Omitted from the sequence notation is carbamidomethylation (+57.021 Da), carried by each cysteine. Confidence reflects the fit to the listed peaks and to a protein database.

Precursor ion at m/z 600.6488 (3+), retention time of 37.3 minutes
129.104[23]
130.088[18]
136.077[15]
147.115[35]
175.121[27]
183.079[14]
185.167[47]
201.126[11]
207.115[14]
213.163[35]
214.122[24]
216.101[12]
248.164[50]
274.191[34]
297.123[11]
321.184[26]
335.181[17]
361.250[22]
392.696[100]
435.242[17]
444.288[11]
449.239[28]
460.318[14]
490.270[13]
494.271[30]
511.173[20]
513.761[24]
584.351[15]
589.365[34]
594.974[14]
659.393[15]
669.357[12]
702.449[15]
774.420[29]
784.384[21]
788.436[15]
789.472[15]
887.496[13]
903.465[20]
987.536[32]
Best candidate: IDRFHDLEGNLNQTK
Match confidence: 99%
Mods: none
Chemical formula: C77H122N24O26
Monoisotopic mass: 1798.8962 Da
Mass error: +15.7 ppm
Backbone bonds with an ion: 7 of 14
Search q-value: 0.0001
Taxon: Carnobacterium divergens
Neutral mass: 1798.925 Da
Interpreted peaks:
129.104[23] (y1-H2O+)
130.088[18] (y1-NH3+)
136.077[15] (unknown)
147.115[35] (y1+)
175.121[27] (unknown)
183.079[14] (unknown)
185.167[47] (unknown)
201.126[11] (a2+)
207.115[14] (unknown)
213.163[35] (unknown)
214.122[24] (unknown)
216.101[12] (unknown)
248.164[50] (y2+)
274.191[34] (unknown)
297.123[11] (unknown)
321.184[26] (unknown)
335.181[17] (b5++)
361.250[22] (unknown)
392.696[100] (b6++)
435.242[17] (unknown)
444.288[11] (unknown)
449.239[28] (b7++)
460.318[14] (unknown)
490.270[13] (y4+)
494.271[30] (unknown)
511.173[20] (unknown)
513.761[24] (b8++)
584.351[15] (unknown)
589.365[34] (unknown)
594.974[14] (precursor-NH3+++)
659.393[15] (unknown)
669.357[12] (b5+)
702.449[15] (unknown)
774.420[29] (y7+)
784.384[21] (b6+)
788.436[15] (unknown)
789.472[15] (unknown)
887.496[13] (unknown)
903.465[20] (y8+)
987.536[32] (unknown)

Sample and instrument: enzyme=trypsin. These are HCD spectra acquired on Q Exactive HF-X.